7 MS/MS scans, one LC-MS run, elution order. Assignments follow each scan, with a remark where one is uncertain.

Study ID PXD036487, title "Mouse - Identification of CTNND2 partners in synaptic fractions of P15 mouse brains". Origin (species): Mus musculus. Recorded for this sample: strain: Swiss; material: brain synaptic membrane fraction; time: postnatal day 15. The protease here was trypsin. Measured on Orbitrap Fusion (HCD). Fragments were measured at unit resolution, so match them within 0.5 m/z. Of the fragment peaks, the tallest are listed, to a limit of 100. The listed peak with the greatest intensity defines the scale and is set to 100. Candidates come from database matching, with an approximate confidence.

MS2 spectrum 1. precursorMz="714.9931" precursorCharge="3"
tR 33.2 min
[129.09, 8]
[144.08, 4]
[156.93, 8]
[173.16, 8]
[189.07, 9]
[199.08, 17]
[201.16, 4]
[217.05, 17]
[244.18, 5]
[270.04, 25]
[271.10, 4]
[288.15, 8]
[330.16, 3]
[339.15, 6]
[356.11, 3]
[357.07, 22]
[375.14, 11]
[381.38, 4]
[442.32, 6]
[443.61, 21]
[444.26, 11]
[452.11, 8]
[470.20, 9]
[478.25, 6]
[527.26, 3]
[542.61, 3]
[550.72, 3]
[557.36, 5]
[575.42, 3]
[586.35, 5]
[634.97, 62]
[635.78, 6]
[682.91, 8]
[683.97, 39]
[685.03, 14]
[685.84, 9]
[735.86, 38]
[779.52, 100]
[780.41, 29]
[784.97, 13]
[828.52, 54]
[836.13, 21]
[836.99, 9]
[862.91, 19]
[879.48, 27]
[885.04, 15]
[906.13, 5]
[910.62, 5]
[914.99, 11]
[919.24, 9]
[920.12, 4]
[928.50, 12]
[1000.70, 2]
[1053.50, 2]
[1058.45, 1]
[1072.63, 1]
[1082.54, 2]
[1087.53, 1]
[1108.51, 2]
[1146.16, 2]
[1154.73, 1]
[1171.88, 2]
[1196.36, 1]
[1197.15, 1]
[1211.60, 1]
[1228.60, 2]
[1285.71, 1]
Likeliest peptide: DTASLSTTPSES(+79.97)PRAQATSR (confidence 0.95)
Precursor error: -0.7 ppm
Protein match: Gephyrin (Gphn, Q8BUV3)
Annotated peaks:
189.07	a2
199.08	b2-H2O
217.05	b2
244.18	y2-H2O
270.04	b3-H2O
288.15	b3
357.07	b4-H2O
375.14	b4
443.61	y8 2+
470.20	b5-H2O
478.25	y9-H3PO4 2+
527.26	y9 2+
557.36	b6-H2O
575.42	b6
586.35	y11-H3PO4 2+
634.97	y12-H3PO4 2+ or y11 2+
683.97	y12 2+
735.86	y14-H3PO4 2+
779.52	y15-H3PO4 2+
784.97	y14 2+
828.52	y15 2+
836.13	y16-H3PO4 2+
879.48	y17-H3PO4 2+
885.04	y16 2+
914.99	y18-H3PO4 2+
928.50	y17 2+
1053.50	y9

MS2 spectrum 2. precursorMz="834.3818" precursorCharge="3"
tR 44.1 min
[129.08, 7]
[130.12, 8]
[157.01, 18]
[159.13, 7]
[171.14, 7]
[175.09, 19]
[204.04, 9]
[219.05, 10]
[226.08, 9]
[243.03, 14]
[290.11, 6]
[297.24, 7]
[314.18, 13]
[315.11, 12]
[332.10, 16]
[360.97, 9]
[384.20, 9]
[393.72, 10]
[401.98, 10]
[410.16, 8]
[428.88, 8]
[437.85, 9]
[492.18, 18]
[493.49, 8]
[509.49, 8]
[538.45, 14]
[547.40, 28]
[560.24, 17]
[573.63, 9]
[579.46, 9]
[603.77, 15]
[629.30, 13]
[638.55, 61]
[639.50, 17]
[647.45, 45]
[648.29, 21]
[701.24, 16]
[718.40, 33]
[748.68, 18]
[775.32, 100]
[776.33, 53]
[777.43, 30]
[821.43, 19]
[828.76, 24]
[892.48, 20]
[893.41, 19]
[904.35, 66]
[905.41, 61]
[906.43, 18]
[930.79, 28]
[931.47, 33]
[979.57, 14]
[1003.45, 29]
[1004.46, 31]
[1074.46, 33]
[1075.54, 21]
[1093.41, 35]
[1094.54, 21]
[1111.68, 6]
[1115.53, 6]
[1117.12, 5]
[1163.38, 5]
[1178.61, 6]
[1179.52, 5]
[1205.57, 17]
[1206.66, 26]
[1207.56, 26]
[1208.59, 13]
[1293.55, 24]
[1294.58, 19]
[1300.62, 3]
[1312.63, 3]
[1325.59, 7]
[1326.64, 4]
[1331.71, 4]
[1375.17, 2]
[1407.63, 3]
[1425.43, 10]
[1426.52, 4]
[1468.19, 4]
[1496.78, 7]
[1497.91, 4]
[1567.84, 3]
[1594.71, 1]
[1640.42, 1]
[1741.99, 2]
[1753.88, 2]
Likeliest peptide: RNTSTSSSASGGLSMAVEGPEGMER via the M+3 peak (confidence 0.99)
Protein match: Early estrogen-induced gene 1 protein (Eeig1, Q78T81)
Annotated peaks:
129.08	a1
157.01	y1-H2O
175.09	y1
492.18	y4
538.45	b12-H2O 2+
547.40	b12 2+
560.24	b5
603.77	b13 2+
629.30	b6-H2O
647.45	b14 2+
701.24	y6-NH3
718.40	y6
748.68	b16 2+
775.32	y7
776.33	y7 isotope
821.43	b8
892.48	b9
904.35	y8
1003.45	y9
1074.46	y10
1075.54	y10 isotope
1093.41	b12
1094.54	b12 isotope
1205.57	y11
1206.66	b13
1293.55	b14
1294.58	b14 isotope
1407.63	b15-NH3
1594.71	b17

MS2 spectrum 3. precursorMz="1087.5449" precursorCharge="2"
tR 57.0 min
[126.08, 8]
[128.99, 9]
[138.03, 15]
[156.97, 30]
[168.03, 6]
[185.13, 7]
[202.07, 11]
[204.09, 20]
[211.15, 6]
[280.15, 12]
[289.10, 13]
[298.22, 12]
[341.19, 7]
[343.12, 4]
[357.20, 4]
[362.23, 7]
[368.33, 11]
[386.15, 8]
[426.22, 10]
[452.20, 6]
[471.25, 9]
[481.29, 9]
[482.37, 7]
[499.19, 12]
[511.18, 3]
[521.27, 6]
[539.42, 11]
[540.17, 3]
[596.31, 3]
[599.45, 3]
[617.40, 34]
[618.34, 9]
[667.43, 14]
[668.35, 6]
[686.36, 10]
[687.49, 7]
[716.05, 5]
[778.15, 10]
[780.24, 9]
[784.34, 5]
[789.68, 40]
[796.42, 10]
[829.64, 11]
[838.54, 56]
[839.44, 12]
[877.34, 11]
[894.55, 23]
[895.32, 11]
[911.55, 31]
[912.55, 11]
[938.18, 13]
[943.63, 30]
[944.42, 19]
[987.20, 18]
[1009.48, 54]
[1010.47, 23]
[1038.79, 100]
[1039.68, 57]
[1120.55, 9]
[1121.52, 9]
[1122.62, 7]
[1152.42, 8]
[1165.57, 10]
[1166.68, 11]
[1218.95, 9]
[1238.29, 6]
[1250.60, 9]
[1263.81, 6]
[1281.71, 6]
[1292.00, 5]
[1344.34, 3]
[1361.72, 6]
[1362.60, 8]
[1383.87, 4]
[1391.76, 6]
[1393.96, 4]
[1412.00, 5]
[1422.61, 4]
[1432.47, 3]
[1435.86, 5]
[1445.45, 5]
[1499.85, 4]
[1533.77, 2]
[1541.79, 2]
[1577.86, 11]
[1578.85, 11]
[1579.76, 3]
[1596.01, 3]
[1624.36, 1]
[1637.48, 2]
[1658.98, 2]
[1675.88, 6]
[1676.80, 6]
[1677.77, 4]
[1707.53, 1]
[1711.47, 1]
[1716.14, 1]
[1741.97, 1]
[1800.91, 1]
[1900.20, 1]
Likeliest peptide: SNSPLPSIQLQPQS(+79.97)PSASKK (confidence 0.95)
Precursor error: -1.3 ppm
Protein match: Protocadherin 1 (Pcdh1, F7BJK1)
Annotated peaks:
185.13	b2-NH3
202.07	b2
289.10	b3
362.23	y3
386.15	b4
471.25	a5
481.29	b5-H2O
499.19	b5
596.31	b6
599.45	y6-H2O
617.40	y6
618.34	y6 isotope
686.36	y7-H3PO4
784.34	y7
789.68	y15-H3PO4 2+ or y14 2+
796.42	b8
829.64	y15-H2O 2+
838.54	y15 2+
894.55	y17-H3PO4 2+ or y8-H2O
911.55	y9-H3PO4
938.18	y18-H3PO4 2+
943.63	y17 2+
987.20	y18 2+
1009.48	y9
1010.47	y9 isotope
1038.79	p-H3PO4 2+
1120.55	y10-NH3
1165.57	b11
1250.60	y11
1361.72	y12-NH3
1577.86	y15-H3PO4
1675.88	y15
1676.80	y15 isotope

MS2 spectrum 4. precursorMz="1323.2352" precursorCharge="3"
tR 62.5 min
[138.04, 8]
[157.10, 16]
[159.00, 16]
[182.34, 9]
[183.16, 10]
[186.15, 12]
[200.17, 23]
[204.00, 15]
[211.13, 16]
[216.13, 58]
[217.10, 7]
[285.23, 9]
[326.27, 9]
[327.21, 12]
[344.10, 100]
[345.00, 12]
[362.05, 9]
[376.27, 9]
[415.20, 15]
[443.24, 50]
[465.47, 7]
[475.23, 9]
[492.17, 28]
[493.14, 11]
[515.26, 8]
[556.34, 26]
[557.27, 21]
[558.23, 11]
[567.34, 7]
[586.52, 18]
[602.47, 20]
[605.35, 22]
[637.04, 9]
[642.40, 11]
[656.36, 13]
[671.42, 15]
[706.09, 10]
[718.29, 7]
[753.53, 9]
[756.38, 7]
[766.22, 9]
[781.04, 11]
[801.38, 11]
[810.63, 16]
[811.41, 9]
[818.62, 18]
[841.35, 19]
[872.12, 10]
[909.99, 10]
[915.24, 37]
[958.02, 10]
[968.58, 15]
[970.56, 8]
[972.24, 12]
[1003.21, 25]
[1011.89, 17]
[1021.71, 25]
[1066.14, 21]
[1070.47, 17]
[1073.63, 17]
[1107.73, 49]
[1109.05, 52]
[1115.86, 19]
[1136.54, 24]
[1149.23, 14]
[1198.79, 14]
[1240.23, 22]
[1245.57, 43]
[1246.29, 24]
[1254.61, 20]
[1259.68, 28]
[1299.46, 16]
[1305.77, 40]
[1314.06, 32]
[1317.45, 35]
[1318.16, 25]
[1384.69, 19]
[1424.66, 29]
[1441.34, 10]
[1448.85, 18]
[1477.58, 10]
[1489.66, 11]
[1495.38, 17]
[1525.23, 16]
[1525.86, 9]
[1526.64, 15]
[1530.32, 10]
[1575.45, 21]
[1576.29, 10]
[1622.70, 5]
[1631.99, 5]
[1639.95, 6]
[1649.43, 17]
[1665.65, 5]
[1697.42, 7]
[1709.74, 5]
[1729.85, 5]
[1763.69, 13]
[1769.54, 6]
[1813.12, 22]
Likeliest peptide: SQQVNNFTSNDVDMETDHYSN(+0.98)GVGETSSNGFLNGSSK (confidence 0.75)
Annotated peaks:
216.13	b2
344.10	b3
415.20	a4
443.24	b4
475.23	y5-NH3
492.17	y5
493.14	y5 isotope
605.35	y6
671.42	b6
801.38	b7-NH3
872.12	y18 2+
1070.47	y21-H2O 2+
1384.69	y14
1424.66	y27 2+
1525.23	y29 2+
1649.43	y31 2+
1697.42	y32-H2O 2+
1709.74	b15
1729.85	b32-H2O 2+
1813.12	y34 2+

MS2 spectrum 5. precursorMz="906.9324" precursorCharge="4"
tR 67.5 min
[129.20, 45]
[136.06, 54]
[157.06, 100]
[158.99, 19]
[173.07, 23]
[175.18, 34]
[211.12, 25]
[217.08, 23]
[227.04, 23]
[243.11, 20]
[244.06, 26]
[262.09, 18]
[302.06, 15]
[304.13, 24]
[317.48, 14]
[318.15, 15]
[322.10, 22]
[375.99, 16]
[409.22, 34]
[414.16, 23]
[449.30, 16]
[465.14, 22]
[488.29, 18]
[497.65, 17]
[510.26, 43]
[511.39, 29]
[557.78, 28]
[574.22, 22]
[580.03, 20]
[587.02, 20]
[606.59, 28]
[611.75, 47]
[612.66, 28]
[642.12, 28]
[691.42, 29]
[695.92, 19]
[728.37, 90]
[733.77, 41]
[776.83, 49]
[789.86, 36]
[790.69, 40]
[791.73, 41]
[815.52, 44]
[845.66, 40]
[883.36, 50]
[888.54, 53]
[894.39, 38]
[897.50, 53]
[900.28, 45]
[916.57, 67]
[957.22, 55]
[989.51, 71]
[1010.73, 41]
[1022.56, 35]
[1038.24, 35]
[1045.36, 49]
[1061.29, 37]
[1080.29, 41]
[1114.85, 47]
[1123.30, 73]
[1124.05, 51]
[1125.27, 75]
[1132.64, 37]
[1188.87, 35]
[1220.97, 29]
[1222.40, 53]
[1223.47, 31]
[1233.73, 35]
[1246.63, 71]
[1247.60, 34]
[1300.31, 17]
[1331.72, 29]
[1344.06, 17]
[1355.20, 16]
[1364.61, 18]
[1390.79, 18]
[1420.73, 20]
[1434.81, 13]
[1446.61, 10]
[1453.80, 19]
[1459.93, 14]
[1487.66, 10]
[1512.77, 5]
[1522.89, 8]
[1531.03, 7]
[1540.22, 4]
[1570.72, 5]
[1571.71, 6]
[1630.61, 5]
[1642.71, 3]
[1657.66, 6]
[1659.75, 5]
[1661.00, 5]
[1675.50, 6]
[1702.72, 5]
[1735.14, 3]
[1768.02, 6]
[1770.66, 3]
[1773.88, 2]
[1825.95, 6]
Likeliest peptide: SSKPIKRPVLDPFIGYDEDSMDSETSSMTSFR via the M+2 peak (confidence 0.99)
Protein match: Janus kinase and microtubule interacting protein 2 (Jakmip2, D3YXK0)
Annotated peaks:
136.06	immonium Y
157.06	y1-H2O or b2-H2O
175.18	y1
304.13	y2-H2O
322.10	y2
409.22	y3
497.65	b9 2+
510.26	y4
611.75	b11 2+
728.37	y6
733.77	b13 2+ or y13 2+
789.86	b14 2+
815.52	y7
894.39	b8
900.28	b16 2+
916.57	y8
1045.36	y9
1123.30	b20 2+
1132.64	y10
1188.87	b21 2+
1661.00	y29 2+

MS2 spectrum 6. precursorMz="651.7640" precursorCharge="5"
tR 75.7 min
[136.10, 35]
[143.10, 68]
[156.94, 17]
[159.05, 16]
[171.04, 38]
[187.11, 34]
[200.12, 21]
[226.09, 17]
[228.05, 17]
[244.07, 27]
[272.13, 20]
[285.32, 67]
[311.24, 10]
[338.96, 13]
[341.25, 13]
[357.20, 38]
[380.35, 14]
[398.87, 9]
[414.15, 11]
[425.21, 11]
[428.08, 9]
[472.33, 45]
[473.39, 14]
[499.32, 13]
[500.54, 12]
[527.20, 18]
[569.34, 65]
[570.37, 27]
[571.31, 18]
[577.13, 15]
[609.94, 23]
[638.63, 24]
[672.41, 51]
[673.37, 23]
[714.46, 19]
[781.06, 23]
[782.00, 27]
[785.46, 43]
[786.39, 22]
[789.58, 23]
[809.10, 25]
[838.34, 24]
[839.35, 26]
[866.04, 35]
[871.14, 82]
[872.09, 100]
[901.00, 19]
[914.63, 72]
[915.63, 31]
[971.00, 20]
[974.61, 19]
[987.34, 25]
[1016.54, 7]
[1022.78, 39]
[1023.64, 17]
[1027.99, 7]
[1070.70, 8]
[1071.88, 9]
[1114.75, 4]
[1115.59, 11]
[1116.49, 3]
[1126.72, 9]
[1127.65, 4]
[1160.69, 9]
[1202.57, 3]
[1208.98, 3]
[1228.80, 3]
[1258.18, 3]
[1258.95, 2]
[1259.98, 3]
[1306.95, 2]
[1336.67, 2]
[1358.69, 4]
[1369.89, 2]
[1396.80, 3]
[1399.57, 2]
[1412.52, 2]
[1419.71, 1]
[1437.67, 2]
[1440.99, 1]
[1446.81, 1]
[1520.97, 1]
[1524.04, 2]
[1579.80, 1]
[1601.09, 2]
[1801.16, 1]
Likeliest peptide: AVENLIPPVQHSLLDQKDKELVICPPVTR via the M+3 peak (confidence 0.98)
Protein match: WD repeat-containing protein 7 (Wdr7, Q920I9)
Annotated peaks:
143.10	a2
171.04	b2
272.13	a3
285.32	y5 2+
357.20	y3-H2O
414.15	b4
472.33	y4
473.39	y4 isotope
499.32	a5 or y9 2+
527.20	b5
569.34	y5
570.37	y5 isotope
672.41	y6
673.37	y6 isotope
785.46	y7
786.39	y7 isotope
839.35	y22 3+
871.14	y15 2+
1126.72	y10
1127.65	y10 isotope
1258.18	y22 2+
1306.95	y23 2+
1369.89	y12

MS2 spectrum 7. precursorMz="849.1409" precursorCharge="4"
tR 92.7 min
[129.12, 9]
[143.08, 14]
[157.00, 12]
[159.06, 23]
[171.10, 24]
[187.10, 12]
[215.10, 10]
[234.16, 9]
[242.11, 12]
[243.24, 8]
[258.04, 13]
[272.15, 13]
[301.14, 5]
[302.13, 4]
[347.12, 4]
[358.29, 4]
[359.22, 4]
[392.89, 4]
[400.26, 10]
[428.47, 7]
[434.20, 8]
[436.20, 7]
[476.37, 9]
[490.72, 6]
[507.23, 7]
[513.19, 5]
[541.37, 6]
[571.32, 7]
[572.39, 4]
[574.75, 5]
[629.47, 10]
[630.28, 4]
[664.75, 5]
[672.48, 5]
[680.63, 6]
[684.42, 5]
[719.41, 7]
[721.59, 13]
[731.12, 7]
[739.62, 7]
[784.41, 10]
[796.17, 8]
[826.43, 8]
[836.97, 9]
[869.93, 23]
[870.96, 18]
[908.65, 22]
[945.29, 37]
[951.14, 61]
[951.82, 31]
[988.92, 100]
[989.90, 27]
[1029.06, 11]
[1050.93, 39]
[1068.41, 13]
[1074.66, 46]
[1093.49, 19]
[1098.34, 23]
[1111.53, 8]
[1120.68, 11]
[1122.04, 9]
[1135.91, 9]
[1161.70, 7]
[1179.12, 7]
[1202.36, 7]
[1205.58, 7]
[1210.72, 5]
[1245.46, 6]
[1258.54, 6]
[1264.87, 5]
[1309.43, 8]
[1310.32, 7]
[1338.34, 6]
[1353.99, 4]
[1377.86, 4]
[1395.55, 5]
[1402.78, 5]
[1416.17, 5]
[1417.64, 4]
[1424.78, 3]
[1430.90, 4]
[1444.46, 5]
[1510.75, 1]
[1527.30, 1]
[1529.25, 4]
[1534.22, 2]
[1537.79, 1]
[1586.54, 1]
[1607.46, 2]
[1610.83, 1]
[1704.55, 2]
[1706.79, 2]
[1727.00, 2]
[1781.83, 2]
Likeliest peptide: VAAWLQDSEEMDRCAEDLAHCQSNLVELSK via the M+3 peak (confidence 0.90)
Protein match: Oxysterol-binding protein-related protein 6 (Osbpl6, Q8BXR9)
Annotated peaks:
129.12	y1-H2O
143.08	a2
159.06	immonium W
171.10	b2
234.16	y2
242.11	b3
347.12	y3
400.26	a4
476.37	y4
541.37	b5
629.47	y11 2+
721.59	y13 2+
784.41	b7
869.93	y23 3+ or y16-H2O 2+
951.14	y25 3+
988.92	y26 3+
1050.93	y27 3+
1111.53	b10-H2O
1120.68	y10
1135.91	b20 2+
1424.78	y13-NH3